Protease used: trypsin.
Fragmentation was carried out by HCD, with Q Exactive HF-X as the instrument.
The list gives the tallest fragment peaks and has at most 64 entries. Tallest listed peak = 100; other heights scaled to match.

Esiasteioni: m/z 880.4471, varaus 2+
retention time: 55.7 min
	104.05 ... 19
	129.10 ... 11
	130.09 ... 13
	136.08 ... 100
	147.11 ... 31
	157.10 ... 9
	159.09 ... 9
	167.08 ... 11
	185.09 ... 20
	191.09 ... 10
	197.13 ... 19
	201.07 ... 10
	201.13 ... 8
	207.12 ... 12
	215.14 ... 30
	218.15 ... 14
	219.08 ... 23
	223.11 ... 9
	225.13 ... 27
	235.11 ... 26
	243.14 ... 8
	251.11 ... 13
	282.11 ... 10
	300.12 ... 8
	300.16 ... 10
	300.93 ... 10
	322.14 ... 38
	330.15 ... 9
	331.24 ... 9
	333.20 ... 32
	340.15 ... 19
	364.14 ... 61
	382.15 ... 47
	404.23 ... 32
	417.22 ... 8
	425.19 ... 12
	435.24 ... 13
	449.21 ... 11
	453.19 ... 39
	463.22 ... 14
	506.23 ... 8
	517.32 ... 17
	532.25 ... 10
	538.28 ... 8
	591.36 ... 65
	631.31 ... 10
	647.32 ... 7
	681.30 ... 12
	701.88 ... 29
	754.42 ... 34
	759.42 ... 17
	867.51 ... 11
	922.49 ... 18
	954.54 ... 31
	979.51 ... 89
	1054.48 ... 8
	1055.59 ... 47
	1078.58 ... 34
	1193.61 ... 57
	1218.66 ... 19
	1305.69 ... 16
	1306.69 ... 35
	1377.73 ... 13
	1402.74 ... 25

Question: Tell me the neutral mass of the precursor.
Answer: 1758.880 Da, which is the difference m/z − 1.00728 multiplied by 2.

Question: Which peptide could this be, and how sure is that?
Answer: ELDPSYTSLYPYLAK [0.90]

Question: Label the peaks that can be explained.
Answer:
136.08 → imm. Y
591.36 → y5
1055.59 → y9
754.42 → y6
147.11 → y1
954.54 → y8
215.14 → a2
701.88 → y12^2
225.13 → b2-H2O
1402.74 → y12
1218.66 → y10
340.15 → b3-H2O
1305.69 → y11
218.15 → y2
130.09 → y1-NH3
449.21 → int(PSYT)
867.51 → y7
129.10 → y1-H2O
282.11 → int(DPS-H2O)
331.24 → y3
300.12 → int(DPS)
201.13 → y2-NH3
243.14 → b2
Probable second peptide in the scan: MSYALDVGYNQLAWK, 2+, precursor 879.93. Ions: b2 219.08, y2 333.20, b3 382.15, y3 404.23, b4 453.19, y4 517.32, b6 681.30, y6 759.42, y7 922.49, y8 979.51, y9 1078.58, y10 1193.61, y11 1306.69, y12 1377.73